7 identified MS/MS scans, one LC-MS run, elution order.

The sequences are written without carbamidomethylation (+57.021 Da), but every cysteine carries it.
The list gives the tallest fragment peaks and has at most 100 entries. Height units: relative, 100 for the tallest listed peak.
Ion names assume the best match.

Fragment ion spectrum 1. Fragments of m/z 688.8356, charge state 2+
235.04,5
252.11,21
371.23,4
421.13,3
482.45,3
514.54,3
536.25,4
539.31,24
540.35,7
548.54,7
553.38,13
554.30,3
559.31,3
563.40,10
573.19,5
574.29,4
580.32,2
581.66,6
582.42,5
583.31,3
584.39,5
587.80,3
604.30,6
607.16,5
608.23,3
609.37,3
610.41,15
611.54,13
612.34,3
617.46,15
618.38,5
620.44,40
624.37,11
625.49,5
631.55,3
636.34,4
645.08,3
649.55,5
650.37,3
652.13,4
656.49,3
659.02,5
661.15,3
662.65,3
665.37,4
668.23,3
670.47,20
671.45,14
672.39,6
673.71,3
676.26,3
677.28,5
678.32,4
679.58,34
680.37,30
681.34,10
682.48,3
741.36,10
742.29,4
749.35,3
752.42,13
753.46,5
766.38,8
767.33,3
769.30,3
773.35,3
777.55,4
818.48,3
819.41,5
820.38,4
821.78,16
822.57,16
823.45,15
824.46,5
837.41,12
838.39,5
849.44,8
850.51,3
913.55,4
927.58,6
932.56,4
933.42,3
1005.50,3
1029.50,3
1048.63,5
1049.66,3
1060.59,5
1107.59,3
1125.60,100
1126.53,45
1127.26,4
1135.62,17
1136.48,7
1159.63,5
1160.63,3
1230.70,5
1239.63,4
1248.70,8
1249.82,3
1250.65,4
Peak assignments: 604.30 y5 | 741.36 y6 | 927.58 y7 | 1125.60 y9 | 563.40 y9^2+ | 1239.63 y10 | 620.44 y10^2+ | 252.11 b2 | 636.34 b5 | 773.35 b6 | 1107.59 y9-18 | 235.04 b2-17 | 1029.50 b8-17 | 679.58 p-18^2+ | 742.29 y6 isotope | 1126.53 y9 isotope
Top hit: HNPTWHCIVGR (firm)
Molecular formula: C60H89N21O15S
Calculated monoisotopic mass: 1375.6568 Da
Explained intensity: 36%
Bond coverage: 5 of 10
From protein: Dynein 8 kDa light chain, flagellar outer arm (Q39580)
Taxon: Chlamydomonas reinhardtii

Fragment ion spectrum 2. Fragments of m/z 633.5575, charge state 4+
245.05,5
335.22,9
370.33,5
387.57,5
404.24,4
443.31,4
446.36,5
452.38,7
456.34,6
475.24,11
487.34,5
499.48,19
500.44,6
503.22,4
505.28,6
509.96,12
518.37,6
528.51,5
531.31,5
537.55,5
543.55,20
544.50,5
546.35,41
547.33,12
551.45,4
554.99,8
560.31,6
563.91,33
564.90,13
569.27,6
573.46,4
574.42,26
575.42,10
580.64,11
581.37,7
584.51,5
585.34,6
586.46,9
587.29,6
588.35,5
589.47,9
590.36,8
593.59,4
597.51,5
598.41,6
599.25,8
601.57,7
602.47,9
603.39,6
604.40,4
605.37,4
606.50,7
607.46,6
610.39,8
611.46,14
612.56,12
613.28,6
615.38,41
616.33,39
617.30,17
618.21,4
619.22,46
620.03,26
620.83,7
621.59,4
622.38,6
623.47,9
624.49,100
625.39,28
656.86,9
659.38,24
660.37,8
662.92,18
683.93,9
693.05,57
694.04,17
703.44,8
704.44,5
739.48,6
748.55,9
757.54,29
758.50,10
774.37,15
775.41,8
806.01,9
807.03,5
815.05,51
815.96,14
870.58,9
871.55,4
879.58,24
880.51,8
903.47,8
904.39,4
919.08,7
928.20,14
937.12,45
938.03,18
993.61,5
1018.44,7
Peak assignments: 443.31 y4 | 739.48 y7 | 563.91 y10^2+ | 693.05 y12^2+ | 757.54 y13^2+ | 815.05 y14^2+ | 879.58 y15^2+ | 937.12 y16^2+ | 993.61 y17^2+ | 662.92 y17^3+ | 404.24 b4 | 475.24 b5 | 546.35 b6 | 659.38 b7 | 774.37 b8 | 903.47 b9 | 1018.44 b10 | 509.96 b10^2+ | 574.42 b11^2+ | 624.49 y6-18 | 499.48 y9^2+ or y13-18^3+ | 547.33 b6 isotope | 625.39 y6-18 isotope | 660.37 b7 isotope | 775.41 b8 isotope | 904.39 b9 isotope
Top hit: KAGFAALDEDEEEEEEPAKPAKK (firm)
Molecular formula: C109H171N27O42
Calculated monoisotopic mass: 2530.2075 Da
Explained intensity: 47%
Bond coverage: 11 of 22
From protein: Eukaryotic translation initiation factor 5B (CHLRE_02g078100v5, A0A2K3E0D8)
Taxon: Chlamydomonas reinhardtii

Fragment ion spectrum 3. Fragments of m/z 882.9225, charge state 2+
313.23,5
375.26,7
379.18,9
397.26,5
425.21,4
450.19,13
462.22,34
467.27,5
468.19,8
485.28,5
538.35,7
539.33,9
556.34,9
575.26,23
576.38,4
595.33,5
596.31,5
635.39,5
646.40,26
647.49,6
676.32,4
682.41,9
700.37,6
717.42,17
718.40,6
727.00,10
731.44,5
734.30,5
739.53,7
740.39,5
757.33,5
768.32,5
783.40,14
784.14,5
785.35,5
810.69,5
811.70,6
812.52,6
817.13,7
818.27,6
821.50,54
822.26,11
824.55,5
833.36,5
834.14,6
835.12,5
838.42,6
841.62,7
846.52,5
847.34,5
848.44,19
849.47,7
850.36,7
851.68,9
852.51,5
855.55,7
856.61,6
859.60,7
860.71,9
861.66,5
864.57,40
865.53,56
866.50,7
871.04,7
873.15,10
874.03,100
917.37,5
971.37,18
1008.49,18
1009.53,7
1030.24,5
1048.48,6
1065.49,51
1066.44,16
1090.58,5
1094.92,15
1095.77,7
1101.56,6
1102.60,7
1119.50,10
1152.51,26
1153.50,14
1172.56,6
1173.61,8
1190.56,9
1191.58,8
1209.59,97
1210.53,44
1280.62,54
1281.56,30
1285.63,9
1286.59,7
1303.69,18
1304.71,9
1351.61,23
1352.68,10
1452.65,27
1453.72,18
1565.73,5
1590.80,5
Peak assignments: 375.26 y3 | 462.22 y4 | 575.26 y5 | 646.40 y6 | 717.42 y7 | 848.44 y8 | 1008.49 y9 | 1065.49 y10 | 1152.51 y11 | 1209.59 y12 | 1280.62 y13 | 1351.61 y14 | 676.32 y14^2+ | 1452.65 y15 | 727.00 y15^2+ | 1565.73 y16 | 783.40 y16^2+ | 313.23 b3 | 485.28 b5 | 556.34 b6 | 757.33 b9 | 917.37 b10 | 1119.50 b12 | 1190.56 b13 | 1303.69 b14 | 1590.80 b17 | 397.26 b4-17 | 467.27 b5-18 | 468.19 b5-17 | 538.35 b6-18 | 539.33 b6-17 | 595.33 b7-18 | 596.31 b7-17 | 682.41 b8-18 | 1101.56 b12-18 | 1172.56 b13-18 | 1173.61 b13-17 | 1285.63 b14-18 | 874.03 p-18^2+ | 576.38 y5 isotope | 647.49 y6 isotope | 718.40 y7 isotope | 849.47 y8 isotope | 1009.53 y9 isotope | 1066.44 y10 isotope | 1153.50 y11 isotope | 1210.53 y12 isotope | 1281.56 y13 isotope | 1304.71 b14 isotope | 1352.68 y14 isotope | 1453.72 y15 isotope
Top hit: QAITAAGSGCMAALSAER (firm)
Molecular formula: C70H121N23O26S2
Calculated monoisotopic mass: 1763.8295 Da
Explained intensity: 65%
Bond coverage: 15 of 17
From protein: Thioredoxin reductase (CHLRE_01g054150v5, A0A2K3E888)
Taxon: Chlamydomonas reinhardtii

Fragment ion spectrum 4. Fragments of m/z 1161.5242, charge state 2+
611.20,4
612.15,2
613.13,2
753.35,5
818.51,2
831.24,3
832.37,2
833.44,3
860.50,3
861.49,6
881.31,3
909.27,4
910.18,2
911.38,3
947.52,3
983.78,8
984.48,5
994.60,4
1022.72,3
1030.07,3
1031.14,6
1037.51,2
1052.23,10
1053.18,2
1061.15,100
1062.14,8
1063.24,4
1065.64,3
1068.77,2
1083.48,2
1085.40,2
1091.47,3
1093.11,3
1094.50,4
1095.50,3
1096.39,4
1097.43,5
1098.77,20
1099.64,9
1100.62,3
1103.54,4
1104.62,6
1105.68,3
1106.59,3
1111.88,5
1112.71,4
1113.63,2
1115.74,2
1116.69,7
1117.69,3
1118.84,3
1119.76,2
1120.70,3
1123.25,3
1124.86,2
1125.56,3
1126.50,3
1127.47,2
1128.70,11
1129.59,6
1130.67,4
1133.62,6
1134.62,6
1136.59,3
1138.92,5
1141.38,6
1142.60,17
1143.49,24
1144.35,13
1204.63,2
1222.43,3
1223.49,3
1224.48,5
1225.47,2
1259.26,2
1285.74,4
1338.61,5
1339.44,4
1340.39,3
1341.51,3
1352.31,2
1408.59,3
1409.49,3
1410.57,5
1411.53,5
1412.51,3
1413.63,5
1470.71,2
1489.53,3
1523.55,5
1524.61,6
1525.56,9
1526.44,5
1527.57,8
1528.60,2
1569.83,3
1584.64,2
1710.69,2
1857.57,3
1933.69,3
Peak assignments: 753.35 y7 | 994.60 y9 | 1141.38 y10 | 1285.74 y12 | 1470.71 y15 | 1527.57 y16 | 1584.64 y17 | 1061.15 y25^2+ | 909.27 b13 | 1037.51 b15 | 1094.50 b16 | 1338.61 y13-18 | 1052.23 y25-18^2+ | 910.18 b13 isotope | 1095.50 b16 isotope | 1339.44 y13-18 isotope | 1528.60 y16 isotope
Top hit: NSPGPGGGGGGGGGAGSFLQSSYGSPR (firm)
Molecular formula: C96H144N32O36
Calculated monoisotopic mass: 2321.0421 Da
Explained intensity: 31%
Bond coverage: 10 of 26
From protein: Uncharacterized protein (CHLRE_26g756547v5, A0A2K3CN04)
Taxon: Chlamydomonas reinhardtii

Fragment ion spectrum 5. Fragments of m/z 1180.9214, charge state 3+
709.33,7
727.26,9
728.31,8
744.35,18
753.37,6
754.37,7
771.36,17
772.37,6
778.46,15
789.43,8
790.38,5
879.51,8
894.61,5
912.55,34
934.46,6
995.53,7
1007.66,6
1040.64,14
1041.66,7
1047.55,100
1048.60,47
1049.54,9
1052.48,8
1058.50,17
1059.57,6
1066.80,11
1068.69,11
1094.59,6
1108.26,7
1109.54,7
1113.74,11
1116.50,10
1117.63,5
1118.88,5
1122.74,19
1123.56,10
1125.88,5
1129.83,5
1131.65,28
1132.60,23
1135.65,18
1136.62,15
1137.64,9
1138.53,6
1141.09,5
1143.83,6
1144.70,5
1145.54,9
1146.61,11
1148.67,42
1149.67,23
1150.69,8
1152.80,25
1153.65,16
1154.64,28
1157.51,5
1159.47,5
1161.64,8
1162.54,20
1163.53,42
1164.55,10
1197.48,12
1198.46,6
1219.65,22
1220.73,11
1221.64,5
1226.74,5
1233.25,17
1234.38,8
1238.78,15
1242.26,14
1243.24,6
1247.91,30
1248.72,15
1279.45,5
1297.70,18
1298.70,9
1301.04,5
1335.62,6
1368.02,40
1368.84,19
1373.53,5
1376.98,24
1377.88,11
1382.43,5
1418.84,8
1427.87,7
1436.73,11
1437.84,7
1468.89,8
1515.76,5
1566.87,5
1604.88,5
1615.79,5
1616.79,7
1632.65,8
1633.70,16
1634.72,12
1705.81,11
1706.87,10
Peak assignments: 778.46 y8 | 879.51 y9 | 1047.55 y11 | 1148.67 y12 | 1219.65 y13 | 1705.81 y19 | 1122.74 y25^2+ | 1242.26 y28^2+ | 1376.98 y31^2+ | 789.43 b9 | 1058.50 b12 | 1226.74 b14 | 1297.70 b15 | 1566.87 b18 | 1161.64 b27^2+ | 1197.48 b28^2+ | 1247.91 b29^2+ | 1382.43 b32^2+ | 1113.74 y25-18^2+ | 1468.89 y33-18^2+ | 771.36 b9-18 | 1066.80 b25-18^2+ | 1152.80 b27-18^2+ | 1238.78 b29-18^2+ | 790.38 b9 isotope | 1048.60 y11 isotope | 1059.57 b12 isotope | 1149.67 y12 isotope | 1220.73 y13 isotope | 1298.70 b15 isotope | 1706.87 y19 isotope
Top hit: SNAAATATTPATPAAPATPATAATATAATPATPATGGGYR (good)
Molecular formula: C150H242N44O55
Calculated monoisotopic mass: 3539.7492 Da
Explained intensity: 43%
Bond coverage: 11 of 39
From protein: Uncharacterized protein (CHLRE_05g230950v5, A0A2K3DRY3)
Taxon: Chlamydomonas reinhardtii

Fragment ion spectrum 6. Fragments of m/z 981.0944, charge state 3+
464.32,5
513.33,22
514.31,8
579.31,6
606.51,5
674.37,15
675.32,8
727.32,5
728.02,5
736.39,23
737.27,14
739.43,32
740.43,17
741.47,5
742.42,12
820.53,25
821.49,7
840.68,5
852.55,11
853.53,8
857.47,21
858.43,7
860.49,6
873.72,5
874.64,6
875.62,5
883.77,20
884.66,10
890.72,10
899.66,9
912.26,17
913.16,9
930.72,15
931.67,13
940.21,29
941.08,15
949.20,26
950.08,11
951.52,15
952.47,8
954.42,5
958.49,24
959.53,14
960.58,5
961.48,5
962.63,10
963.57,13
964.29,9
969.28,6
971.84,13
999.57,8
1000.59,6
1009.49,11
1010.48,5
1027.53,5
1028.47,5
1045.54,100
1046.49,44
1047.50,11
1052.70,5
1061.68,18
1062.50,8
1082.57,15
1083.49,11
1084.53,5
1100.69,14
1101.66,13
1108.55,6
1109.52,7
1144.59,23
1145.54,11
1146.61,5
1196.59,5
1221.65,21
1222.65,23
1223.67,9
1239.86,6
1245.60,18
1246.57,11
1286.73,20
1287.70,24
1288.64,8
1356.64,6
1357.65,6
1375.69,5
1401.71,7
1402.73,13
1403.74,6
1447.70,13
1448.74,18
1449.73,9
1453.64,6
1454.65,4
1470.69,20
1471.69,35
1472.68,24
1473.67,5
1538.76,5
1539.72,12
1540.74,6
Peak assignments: 464.32 y4 | 579.31 y5 | 742.42 y6 | 857.47 y7 | 958.49 y8 | 1045.54 y9 | 1144.59 y10 | 1245.60 y11 | 1471.69 y13 | 930.72 y16^2+ | 1061.68 y18^2+ | 820.53 b7 | 951.52 b8 | 1082.57 b9 | 1196.59 b10 | 1356.64 b11 | 1470.69 b12 | 899.66 b15^2+ | 949.20 b16^2+ | 1100.69 b19^2+ | 1027.53 y9-18 | 1357.65 y12-17 | 940.21 b16-18^2+ | 821.49 b7 isotope | 858.43 y7 isotope | 952.47 b8 isotope | 959.53 y8 isotope | 1046.49 y9 isotope | 1083.49 b9 isotope | 1145.54 y10 isotope | 1246.57 y11 isotope | 1472.68 y13 isotope
Top hit: KQGYETIMMNCNPETVSTDYDTSTR (firm)
Molecular formula: C120H189N33O47S3
Calculated monoisotopic mass: 2940.2576 Da
Explained intensity: 46%
Bond coverage: 14 of 24
From protein: Carbamoyl phosphate synthase arginine-specific large chain, chloroplastic (CHLRE_08g358580v5, A0A2K3DGA4)
Taxon: Chlamydomonas reinhardtii

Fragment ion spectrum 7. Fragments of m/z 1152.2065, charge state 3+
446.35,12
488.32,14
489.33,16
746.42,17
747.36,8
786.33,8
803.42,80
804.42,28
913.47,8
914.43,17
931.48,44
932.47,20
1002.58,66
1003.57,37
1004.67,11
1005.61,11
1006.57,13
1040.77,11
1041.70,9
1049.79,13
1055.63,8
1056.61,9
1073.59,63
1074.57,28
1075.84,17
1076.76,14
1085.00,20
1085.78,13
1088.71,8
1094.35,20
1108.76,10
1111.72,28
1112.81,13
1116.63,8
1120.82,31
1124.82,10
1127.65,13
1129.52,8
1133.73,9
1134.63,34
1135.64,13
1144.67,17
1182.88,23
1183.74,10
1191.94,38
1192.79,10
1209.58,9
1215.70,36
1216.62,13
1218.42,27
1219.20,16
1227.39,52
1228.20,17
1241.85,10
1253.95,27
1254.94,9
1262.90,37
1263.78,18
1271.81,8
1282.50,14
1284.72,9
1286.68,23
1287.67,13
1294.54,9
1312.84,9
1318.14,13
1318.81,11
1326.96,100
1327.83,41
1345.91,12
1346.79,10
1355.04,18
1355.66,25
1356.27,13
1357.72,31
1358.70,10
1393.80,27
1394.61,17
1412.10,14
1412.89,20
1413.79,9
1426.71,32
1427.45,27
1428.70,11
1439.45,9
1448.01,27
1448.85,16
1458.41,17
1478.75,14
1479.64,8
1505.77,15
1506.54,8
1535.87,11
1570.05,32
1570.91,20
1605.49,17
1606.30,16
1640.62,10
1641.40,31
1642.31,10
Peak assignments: 446.35 y4 | 746.42 y7 | 803.42 y8 | 931.48 y9 | 1002.58 y10 | 1073.59 y11 | 1144.67 y12 | 1215.70 y13 | 1286.68 y14 | 1357.72 y15 | 1428.70 y16 | 1049.79 b23^2+ | 1085.00 b24^2+ | 1120.82 b25^2+ | 1191.94 b27^2+ | 1227.39 b28^2+ | 1262.90 b29^2+ | 1326.96 b30^2+ | 1448.01 b33^2+ | 1570.05 b35^2+ | 1605.49 b36^2+ | 913.47 y9-18 | 914.43 y9-17 | 1111.72 b25-18^2+ | 747.36 y7 isotope | 804.42 y8 isotope | 932.47 y9 isotope | 1003.57 y10 isotope | 1074.57 y11 isotope | 1216.62 y13 isotope | 1287.67 y14 isotope | 1358.70 y15 isotope
Top hit: GRGDEEAPASATGTAAVEDVAAAAAAAAAQGNADEAAR (firm)
Molecular formula: C138H224N46O58
Calculated monoisotopic mass: 3453.5993 Da
Explained intensity: 49%
Bond coverage: 14 of 37
From protein: RRM domain-containing protein (CHLRE_10g466450v5, A0A2K3DC97)
Taxon: Chlamydomonas reinhardtii

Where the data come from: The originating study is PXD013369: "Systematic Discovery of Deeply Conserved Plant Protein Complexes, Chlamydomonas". The sample was taken from Chlamydomonas reinhardtii. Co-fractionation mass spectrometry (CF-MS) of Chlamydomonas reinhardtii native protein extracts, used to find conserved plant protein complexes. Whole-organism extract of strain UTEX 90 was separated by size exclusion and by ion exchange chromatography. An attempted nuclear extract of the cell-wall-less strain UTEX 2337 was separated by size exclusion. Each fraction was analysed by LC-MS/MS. Experimental condition: run type: fraction series; material: whole cells; fraction: 50. Proteolysis was carried out with trypsin. MS/MS fragmentation: CID. MS2 resolution: low (0.5 m/z tolerance).